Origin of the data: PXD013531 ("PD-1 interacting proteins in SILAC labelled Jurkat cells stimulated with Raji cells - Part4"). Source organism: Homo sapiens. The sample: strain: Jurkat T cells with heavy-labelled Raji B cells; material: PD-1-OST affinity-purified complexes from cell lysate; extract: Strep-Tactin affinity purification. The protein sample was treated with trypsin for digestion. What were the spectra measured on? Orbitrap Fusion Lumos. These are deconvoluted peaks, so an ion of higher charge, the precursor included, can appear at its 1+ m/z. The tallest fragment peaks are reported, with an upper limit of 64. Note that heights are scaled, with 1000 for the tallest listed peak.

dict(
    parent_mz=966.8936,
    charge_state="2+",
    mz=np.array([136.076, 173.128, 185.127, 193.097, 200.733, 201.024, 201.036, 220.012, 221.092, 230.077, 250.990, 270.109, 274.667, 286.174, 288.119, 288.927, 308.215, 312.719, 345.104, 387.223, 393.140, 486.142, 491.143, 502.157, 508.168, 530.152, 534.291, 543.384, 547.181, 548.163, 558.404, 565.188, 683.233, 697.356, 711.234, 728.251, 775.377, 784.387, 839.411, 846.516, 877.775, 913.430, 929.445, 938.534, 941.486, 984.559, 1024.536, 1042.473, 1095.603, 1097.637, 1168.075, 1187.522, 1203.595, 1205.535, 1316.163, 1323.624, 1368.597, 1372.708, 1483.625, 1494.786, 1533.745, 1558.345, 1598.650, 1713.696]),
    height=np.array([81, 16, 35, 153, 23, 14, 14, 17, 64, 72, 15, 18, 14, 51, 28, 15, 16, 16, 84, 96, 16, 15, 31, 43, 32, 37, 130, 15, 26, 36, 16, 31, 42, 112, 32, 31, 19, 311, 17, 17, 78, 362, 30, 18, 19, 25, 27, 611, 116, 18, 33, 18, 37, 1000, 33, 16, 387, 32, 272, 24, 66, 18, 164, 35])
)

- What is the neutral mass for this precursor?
  1931.773 Da [(m/z − 1.00728) × 2].

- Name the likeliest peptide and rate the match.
  GYNDDYYEESYFTTR[+10.0083]
Reliability: 0.99

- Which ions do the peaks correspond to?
  136.08	Imm-Y
185.13	y1
193.10	a2
221.09	b2
230.08	int(ND)
286.17	y2
345.10	int(NDD)
387.22	y3
393.14	int(YND)
508.17	int(YNDD)
534.29	y4
547.18	b5-H2O
548.16	b5-NH3
565.19	b5
697.36	y5
728.25	b6
784.39	y6
913.43	y7
1042.47	y8
1187.52	y9-H2O
1205.54	y9
1368.60	y10
1483.63	y11
1598.65	y12

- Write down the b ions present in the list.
  b2, b5 and b6.

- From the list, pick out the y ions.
  y1, y2, y3, y4, y5, y6, y7, y8, y9, y10, y11 and y12.